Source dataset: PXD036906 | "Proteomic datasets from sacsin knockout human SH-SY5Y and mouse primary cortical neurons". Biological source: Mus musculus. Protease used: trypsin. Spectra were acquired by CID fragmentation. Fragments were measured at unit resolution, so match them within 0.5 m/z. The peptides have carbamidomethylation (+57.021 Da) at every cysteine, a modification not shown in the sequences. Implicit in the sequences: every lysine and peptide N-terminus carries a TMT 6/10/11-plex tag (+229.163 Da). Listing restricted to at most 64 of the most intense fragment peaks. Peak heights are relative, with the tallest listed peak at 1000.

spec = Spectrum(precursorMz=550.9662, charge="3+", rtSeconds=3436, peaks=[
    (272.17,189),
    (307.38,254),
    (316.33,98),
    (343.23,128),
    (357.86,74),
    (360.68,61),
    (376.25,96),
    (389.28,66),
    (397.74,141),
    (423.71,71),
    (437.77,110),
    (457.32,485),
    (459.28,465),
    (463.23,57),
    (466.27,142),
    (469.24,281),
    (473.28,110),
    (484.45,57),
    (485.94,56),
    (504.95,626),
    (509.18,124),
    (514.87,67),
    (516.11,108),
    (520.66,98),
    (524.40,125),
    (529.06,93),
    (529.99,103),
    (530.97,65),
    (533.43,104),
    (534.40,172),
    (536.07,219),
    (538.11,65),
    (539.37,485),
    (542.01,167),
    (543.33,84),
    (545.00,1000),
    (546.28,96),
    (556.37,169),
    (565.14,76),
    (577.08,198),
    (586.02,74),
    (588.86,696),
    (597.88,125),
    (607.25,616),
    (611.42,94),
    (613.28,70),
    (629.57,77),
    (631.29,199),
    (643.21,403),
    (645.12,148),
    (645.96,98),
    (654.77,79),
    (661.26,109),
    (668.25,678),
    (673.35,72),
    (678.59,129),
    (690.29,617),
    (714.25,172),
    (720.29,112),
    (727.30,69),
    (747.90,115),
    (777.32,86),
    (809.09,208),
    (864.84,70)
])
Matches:
- LTYLGCASVNAPR	0.99
PTMs: only the fixed ones; Calculated mass: 1649.8762 Da; Bonds covered: 8 of 12; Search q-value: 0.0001; Species: Mus musculus; Measured neutral mass: 1649.877 Da
Peak annotations:
272.17  y2
457.32  y4
556.37  y5
643.21  y6
714.25  y7
357.86  y7(2+)
437.77  y8(2+)
466.27  y9(2+)
607.25  b3
720.29  b4
777.32  b5
469.24  b6(2+)
504.95  b7(2+)
597.88  b9(2+)
690.29  b11(2+)
539.37  b8-H2O(2+)
588.86  b9-H2O(2+)
343.23  y3 or b1
545.00  precursor-H2O(3+)